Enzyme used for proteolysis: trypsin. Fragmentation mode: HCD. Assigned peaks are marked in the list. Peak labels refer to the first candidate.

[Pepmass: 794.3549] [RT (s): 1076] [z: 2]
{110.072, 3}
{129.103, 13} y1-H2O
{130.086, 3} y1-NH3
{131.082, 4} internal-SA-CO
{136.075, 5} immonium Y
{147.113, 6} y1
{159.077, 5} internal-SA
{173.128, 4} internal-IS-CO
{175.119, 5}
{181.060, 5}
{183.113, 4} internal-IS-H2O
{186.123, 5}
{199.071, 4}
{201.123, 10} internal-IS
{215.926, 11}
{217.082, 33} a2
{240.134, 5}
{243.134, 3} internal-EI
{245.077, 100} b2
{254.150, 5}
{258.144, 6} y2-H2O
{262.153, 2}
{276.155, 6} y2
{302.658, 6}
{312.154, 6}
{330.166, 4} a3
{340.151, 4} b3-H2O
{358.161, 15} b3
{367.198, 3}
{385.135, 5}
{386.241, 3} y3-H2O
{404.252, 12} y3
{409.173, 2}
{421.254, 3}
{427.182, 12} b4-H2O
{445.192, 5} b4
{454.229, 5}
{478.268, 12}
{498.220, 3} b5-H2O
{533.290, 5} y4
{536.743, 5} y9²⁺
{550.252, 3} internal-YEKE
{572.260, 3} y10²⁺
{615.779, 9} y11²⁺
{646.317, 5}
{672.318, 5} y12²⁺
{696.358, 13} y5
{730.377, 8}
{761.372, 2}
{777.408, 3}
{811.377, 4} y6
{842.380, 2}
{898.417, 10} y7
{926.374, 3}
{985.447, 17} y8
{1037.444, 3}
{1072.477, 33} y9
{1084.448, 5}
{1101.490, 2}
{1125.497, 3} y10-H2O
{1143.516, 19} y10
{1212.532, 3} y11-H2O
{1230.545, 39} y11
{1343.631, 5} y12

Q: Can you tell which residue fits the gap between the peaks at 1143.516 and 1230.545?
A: The match is serine (S): gap 87.029, residue mass 87.032.

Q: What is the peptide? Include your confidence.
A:
1. DEISASSSDYEKEK (confidence 99%)

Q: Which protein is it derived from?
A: Heat shock protein 60 (EmuJ_001190900, A0A068XUP7), residues 372 to 385.

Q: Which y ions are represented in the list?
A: y1, y2, y3, y4, y5, y6, y7, y8, y9, y10, y11 and y12.

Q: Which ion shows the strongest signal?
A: m/z 245.077 is assigned as b2, that is, the first 2 residues (DE), charge 1+.